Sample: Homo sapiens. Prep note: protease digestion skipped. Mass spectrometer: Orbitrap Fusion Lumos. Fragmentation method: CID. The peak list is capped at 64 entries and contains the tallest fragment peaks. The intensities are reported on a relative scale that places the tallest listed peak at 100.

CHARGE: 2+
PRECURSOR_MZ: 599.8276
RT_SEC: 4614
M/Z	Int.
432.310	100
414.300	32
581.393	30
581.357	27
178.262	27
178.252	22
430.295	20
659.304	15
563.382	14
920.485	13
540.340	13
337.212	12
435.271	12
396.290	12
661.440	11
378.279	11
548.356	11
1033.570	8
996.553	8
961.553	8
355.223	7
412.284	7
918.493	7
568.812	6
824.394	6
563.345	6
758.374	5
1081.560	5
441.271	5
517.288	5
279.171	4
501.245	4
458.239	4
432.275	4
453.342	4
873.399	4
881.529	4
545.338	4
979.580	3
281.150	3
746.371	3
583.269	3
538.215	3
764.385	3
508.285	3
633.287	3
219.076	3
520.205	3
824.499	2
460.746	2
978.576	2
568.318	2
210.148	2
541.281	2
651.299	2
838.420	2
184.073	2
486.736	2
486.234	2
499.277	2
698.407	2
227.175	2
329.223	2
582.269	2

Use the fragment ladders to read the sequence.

Given a precursor m/z of 599.8276 and a charge of 2+, the neutral mass equals 1197.641 Da.

y series, read from the C-terminus, starting from water plus a proton (19.018):
y2 279.171: +260.153 = perhaps F + L/I (order unknown)
y3 435.271: +156.100 = R
y4 548.356: +113.085 = L/I
y5 661.440: +113.084 = L/I
y6 824.499: +163.059 = Y
y7 881.529: +57.030 = G
y8 996.553: +115.024 = D
MH+ minus the last y ion: 202.09 = perhaps A + M, or C + V, or T + T (order unknown)

Series: b; read from: N-terminus; start: a proton (1.007):
b 538.215: +537.208 = a stretch that the mass alone does not identify
b 651.299: +113.084 = L/I
b 764.385: +113.086 = L/I
b 920.485: +156.100 = R
b 1033.570: +113.085 = L/I
Mass difference, last b ion to MH+ minus H2O: 147.07 = F

The steps fix [202.09]DGYLLRLF, where a mass stands for residues that they leave open. Read L as L or I.

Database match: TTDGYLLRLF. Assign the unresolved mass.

Gap 202.09 -> TT (202.095)
Its calculated mass is 1197.639 Da, and the precursor gives 1197.641.

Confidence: almost certain, 99%
Fragment matches:
ion	m/z
y(2)	279.171
y(3)	435.271
y(7)^2+	441.271
b(8)^2+	460.746
b(9)-18^2+	508.285
b(9)^2+	517.288
b(5)-18	520.205
b(5)	538.215
y(4)	548.356
b(6)-18	633.287
b(6)	651.299
y(5)	661.440
b(7)-18	746.371
b(7)	764.385
y(6)	824.499
y(7)	881.529
b(8)	920.485
y(8)	996.553
b(9)	1033.570